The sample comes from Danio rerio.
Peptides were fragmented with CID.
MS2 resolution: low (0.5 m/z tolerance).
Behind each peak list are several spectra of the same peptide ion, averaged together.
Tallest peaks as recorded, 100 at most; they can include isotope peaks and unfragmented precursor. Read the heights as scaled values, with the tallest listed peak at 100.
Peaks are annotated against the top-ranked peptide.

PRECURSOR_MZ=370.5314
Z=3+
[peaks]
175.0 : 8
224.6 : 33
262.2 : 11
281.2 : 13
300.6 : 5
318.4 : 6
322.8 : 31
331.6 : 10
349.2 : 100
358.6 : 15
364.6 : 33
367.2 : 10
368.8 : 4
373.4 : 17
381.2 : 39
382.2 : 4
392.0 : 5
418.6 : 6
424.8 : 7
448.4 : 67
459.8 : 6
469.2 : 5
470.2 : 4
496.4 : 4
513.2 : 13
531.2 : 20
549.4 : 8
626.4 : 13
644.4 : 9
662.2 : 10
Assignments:
349.2	y3 or b4
448.4	y4
381.2	b8(2+) or y7(2+)
224.6	y4(2+)
364.6	parent-H2O(3+)
322.8	b7-H2O(2+)
531.2	b6-H2O
281.2	y5(2+)
262.2	y2 or b3
331.6	b7(2+)
662.2	b7
644.4	b7-H2O
549.4	b6
Peptide candidates: {"SSSSLSIVSSR": 0.99}
Calculated mass: 1108.5724 Da | Cleavages seen: 2 of 10 | Order not shown by the fragments: S1-S6, V8-R11